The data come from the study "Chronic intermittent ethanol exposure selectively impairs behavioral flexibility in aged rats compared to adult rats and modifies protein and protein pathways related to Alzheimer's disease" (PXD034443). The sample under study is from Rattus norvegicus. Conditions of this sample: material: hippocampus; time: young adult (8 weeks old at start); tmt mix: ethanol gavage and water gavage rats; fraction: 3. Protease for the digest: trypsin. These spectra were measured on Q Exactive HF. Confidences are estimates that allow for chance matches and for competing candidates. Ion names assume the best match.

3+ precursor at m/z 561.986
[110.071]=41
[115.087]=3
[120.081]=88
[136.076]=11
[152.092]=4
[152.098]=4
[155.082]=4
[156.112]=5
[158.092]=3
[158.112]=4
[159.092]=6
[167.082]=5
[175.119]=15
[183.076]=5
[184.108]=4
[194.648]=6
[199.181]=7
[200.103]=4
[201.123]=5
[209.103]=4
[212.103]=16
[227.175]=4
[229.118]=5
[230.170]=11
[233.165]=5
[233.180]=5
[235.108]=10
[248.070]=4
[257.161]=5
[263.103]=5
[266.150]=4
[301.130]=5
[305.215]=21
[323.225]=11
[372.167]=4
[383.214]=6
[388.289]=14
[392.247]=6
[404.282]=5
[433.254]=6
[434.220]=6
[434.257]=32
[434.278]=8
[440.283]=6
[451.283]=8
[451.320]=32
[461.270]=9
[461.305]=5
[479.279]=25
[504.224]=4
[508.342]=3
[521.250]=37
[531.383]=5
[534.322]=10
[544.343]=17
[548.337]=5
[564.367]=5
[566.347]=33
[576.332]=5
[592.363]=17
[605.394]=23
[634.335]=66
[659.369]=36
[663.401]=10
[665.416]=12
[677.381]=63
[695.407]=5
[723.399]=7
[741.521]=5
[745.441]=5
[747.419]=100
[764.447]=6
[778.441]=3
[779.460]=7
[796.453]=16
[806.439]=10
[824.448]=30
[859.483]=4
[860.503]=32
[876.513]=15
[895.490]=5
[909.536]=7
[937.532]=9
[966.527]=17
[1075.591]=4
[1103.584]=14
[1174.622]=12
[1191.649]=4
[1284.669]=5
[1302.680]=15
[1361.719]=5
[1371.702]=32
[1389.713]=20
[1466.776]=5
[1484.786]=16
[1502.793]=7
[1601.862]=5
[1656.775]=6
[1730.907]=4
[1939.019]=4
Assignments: 175.119: y1+, 434.220: y3+, 521.250: y4+, 634.335: y5+, 747.419: y6+, 860.503: y7+, 677.381: b3+, 824.448: b4+, 937.532: b5+, 158.092: y1-NH3+, 257.161: y2-NH3+, 504.224: y4-NH3+, 544.343: b2-H2O+, 659.369: b3-H2O+, 806.439: b4-H2O+, 796.453: a4+, 909.536: a5+, 199.181: internal II-CO, 201.123: internal LS, 227.175: internal II, 235.108: internal DF-CO, 248.070: internal SC(cam), 263.103: internal DF, 548.337: internal K(tmtpro)D, 695.407: internal K(tmtpro)DF, 120.081: imm F, 305.215: tag ion
Call: EK(tmtpro)DFIILSC(cam)VR - 0.99
Cleavages seen: 7 of 10
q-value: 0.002
Protein: Regulator of nonsense transcripts 1 (Upf1, A0A0U1RS25)
Position in protein: 839-849